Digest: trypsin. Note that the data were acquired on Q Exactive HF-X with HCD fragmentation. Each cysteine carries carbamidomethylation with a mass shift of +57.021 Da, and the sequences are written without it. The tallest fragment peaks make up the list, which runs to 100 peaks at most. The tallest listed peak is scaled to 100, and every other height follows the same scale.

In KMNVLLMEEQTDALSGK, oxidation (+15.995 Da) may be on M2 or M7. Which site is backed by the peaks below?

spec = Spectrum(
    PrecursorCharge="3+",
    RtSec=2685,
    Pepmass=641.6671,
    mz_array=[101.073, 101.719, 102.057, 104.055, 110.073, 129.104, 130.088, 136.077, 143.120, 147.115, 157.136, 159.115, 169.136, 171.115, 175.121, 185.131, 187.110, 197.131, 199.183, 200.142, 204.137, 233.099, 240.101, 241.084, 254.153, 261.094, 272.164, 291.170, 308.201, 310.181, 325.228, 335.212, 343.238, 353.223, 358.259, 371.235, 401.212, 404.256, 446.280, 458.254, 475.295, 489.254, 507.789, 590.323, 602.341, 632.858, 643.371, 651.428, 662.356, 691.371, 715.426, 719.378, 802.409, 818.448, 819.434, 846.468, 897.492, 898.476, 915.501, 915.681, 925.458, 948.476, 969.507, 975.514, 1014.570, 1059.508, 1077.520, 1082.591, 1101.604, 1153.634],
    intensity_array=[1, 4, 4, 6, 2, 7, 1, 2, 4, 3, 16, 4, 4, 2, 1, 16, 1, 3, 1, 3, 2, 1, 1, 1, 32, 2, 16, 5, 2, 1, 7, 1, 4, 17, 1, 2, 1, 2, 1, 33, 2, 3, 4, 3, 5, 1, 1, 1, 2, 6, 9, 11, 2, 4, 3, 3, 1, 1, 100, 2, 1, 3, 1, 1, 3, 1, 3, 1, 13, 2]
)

Localization to M2 is in line with b4 at 489.254, b5 at 602.341 and b6 at 715.426; localization to M7 is not. M2 bears the modification, and the peptide is KM(+15.99)NVLLMEEQTDALSGK.

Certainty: 99%
Identified fragments: 147.12 y1, 204.14 y2, 291.17 y3, 404.26 y4, 475.30 y5, 590.32 y6, 691.37 y7, 819.43 y8, 948.48 y9, 1077.52 y10, 489.25 b4, 602.34 b5, 715.43 b6, 846.47 b7, 975.51 b8, 129.10 y1-H2O, 130.09 y1-NH3, 187.11 y2-NH3, 802.41 y8-NH3, 401.21 y8-H2O++, 1059.51 y10-H2O, 651.43 b6-CH4SO, 254.15 internal-ALS-H2O, 272.16 internal-ALS, 101.07 immonium Q, 102.06 immonium E, 104.06 immonium M